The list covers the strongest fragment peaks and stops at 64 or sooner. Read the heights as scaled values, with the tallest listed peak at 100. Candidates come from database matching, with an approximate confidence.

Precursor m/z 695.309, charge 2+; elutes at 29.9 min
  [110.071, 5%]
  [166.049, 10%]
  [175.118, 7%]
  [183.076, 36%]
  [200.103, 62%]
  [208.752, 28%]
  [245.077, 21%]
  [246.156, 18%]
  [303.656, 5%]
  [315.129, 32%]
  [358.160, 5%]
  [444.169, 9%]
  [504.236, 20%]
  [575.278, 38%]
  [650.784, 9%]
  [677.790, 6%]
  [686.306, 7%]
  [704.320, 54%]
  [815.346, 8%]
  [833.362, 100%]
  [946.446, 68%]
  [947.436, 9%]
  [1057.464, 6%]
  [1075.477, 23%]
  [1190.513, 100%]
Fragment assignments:
y(1): 175.118
y(2): 246.156
y(4): 504.236
y(5): 575.278
y(6): 704.320
y(7): 833.362
y(8): 946.446
y(10): 1190.513
b(2): 200.103
b(3): 315.129
b(4): 444.169
b(7): 815.346
y(11)-H2O^2: 650.784
b(2)-NH3: 183.076
int. DE: 245.077
int. DEL: 358.160
Possible peptides:
- AQDELEEAEEAR [very strong]
Formula: C55H88N16O26 | Calculated monoisotopic mass: 1388.6056 Da | Bonds covered: 9 of 11 | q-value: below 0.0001

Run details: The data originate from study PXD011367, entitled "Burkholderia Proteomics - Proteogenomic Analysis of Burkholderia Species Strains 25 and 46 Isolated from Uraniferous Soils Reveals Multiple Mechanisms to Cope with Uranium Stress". Species of origin: Burkholderia sp. H5.7(2011). Protease for the digest: trypsin. Run on Q Exactive.